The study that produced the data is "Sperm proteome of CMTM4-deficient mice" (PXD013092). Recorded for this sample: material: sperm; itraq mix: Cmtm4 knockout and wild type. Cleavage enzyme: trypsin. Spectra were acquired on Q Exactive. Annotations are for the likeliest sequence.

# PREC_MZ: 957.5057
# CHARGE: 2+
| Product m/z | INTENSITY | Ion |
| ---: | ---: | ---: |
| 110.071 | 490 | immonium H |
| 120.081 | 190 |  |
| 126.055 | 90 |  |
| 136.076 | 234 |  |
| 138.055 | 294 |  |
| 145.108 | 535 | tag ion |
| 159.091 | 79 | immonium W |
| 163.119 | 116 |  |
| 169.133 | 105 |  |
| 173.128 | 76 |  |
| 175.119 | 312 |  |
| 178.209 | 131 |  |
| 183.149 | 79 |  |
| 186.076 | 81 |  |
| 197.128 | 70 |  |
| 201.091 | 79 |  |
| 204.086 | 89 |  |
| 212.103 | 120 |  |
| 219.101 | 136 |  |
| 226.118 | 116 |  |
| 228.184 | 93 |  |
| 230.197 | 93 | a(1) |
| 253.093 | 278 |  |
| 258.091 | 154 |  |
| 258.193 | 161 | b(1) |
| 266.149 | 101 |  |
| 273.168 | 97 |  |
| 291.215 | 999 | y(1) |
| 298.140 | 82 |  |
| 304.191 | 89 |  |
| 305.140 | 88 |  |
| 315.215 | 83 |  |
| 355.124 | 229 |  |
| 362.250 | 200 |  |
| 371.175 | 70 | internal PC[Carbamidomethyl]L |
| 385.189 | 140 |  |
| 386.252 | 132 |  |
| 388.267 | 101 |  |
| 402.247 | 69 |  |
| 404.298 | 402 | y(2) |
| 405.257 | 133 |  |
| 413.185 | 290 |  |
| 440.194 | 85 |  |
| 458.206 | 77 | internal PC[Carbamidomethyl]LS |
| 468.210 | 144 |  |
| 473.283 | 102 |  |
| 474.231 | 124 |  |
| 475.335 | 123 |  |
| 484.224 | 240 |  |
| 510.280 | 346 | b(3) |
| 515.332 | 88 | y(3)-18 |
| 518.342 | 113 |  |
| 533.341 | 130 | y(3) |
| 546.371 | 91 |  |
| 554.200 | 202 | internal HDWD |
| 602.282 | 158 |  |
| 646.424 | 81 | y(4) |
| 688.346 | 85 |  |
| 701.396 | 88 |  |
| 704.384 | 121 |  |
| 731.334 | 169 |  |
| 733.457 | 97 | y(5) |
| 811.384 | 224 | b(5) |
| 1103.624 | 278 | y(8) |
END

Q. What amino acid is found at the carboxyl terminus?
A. Lysine [K].

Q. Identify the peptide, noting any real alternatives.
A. [iTRAQ4plex]-IHDWDPC[Carbamidomethyl]LSLELK[iTRAQ4plex] [confident]

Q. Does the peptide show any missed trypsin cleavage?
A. Zero missed sites.

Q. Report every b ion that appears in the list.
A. b1, b3 and b5.

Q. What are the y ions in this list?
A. y1, y2, y3, y4, y5 and y8.